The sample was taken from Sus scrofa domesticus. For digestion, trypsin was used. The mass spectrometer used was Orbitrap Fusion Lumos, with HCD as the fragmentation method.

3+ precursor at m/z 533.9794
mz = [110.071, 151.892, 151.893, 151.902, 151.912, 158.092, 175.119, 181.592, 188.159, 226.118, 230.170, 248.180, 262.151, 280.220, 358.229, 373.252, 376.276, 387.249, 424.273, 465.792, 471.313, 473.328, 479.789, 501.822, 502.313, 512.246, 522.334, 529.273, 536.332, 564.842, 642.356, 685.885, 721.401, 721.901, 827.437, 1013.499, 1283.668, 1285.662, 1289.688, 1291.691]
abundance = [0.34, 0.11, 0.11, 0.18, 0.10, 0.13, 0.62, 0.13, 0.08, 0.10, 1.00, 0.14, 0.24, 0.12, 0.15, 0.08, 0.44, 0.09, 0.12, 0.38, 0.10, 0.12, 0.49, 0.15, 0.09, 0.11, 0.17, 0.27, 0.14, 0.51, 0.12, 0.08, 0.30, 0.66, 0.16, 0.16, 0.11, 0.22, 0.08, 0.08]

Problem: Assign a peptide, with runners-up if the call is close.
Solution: [TMT6plex]-K[TMT6plex]GEGQLGPAER
Confidence: 99%

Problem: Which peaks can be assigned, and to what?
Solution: intact tag at 230.170 | y1 at 175.119 | b7^2+ at 564.842 | b5^2+ at 479.789 | y5 at 529.273 | y10 at 1013.499 | y8 at 827.437 | b6^2+ at 536.332 | y1-NH3 at 158.092 | y6 at 642.356 | y5-NH3 at 512.246 | int GPA at 226.118 | b3^2+ at 387.249

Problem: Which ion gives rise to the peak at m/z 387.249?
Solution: m/z 387.249 is identified as b3^2+, representing the first 3 residues (KGE), charge 2+.

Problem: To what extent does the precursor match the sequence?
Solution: We calculate m/z 533.9788, so the error is +1.1 ppm.

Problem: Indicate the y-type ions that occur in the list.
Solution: y1, y5, y6, y8 and y10.

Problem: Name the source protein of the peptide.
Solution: Elongation factor 2 (A0A8D1M3L4), residues 266 to 276 (not unique: other genes encoding it, 2).